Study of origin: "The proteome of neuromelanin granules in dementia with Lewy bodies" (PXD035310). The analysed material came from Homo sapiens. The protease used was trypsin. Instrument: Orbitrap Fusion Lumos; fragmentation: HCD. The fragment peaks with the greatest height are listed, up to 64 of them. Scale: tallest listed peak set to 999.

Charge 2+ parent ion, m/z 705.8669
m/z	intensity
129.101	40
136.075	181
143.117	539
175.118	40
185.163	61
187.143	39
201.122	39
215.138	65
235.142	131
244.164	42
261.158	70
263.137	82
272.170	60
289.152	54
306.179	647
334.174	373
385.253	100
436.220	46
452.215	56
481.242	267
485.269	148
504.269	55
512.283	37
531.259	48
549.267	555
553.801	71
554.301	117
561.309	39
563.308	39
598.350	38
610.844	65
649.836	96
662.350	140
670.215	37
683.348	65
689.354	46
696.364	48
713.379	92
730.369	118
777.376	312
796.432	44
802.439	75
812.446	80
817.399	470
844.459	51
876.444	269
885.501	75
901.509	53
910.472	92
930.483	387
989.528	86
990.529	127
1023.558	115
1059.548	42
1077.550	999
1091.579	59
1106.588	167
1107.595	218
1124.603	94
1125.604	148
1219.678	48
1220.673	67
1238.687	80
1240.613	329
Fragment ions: 175.118 y1, 272.170 y2, 385.253 y3, 730.369 y6, 817.399 y7, 930.483 y8, 1077.550 y9, 1240.613 y10, 334.174 b2, 481.242 b3, 1059.548 y9-18, 143.117 a1, 306.179 a2, 201.122 internal LS, 261.158 internal FL, 136.075 Imm-Y
Matches:
* (cam)-IYFLSTEDLPR (confidence 75%)
* other (confidence 25%)